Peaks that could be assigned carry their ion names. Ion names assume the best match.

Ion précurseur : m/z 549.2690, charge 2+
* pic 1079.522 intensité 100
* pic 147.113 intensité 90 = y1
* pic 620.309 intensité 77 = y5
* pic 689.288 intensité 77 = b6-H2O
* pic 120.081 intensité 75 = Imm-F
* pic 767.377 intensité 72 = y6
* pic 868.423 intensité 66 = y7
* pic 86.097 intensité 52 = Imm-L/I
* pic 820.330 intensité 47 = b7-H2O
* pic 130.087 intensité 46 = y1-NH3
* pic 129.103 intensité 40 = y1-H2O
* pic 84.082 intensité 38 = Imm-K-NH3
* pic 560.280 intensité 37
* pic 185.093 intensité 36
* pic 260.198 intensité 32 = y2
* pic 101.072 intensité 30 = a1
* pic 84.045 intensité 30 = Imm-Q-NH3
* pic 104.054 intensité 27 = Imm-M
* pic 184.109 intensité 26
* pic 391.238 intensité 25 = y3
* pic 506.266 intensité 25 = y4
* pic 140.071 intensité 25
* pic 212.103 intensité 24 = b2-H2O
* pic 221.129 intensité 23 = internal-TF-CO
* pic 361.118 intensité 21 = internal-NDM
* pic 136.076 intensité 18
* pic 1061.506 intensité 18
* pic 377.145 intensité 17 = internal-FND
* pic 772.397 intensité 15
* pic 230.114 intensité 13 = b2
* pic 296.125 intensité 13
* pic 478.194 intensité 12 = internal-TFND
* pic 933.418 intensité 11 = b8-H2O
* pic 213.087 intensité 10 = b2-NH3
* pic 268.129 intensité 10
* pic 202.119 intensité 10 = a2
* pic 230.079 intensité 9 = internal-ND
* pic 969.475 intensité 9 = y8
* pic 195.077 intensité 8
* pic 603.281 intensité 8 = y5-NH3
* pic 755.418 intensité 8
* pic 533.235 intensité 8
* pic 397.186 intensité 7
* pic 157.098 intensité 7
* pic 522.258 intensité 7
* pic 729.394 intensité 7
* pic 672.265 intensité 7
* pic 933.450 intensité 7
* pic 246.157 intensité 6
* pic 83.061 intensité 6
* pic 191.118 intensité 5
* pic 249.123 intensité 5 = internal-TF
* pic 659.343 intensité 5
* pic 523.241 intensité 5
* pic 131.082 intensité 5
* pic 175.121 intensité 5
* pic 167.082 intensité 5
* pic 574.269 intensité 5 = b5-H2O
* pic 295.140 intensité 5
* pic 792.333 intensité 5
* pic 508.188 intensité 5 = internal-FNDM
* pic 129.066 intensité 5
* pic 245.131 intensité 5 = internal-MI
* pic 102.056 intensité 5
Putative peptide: QTTFNDMIK
Confidence: high, 99%
Alternatives: n/a
Modified residues: none
Elemental formula: C47H76N12O16S
Theoretical neutral mass: 1096.5223 Da
Mass error: +1.0 ppm
Intensity explained: 71%
Bond coverage: 8 of 8

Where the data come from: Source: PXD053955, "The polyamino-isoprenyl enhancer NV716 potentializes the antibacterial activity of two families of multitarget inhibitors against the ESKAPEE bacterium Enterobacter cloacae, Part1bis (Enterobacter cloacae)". The sample was prepared from Enterobacter cloacae. Sample details: strain: ATCC 23355; material: cell lysate; extract: streptavidin enrichment of click-labelled proteins. Digested with trypsin. Data acquired on Q Exactive Plus. Multiply charged fragments may be listed at their singly charged m/z, since the data were charge-deconvoluted.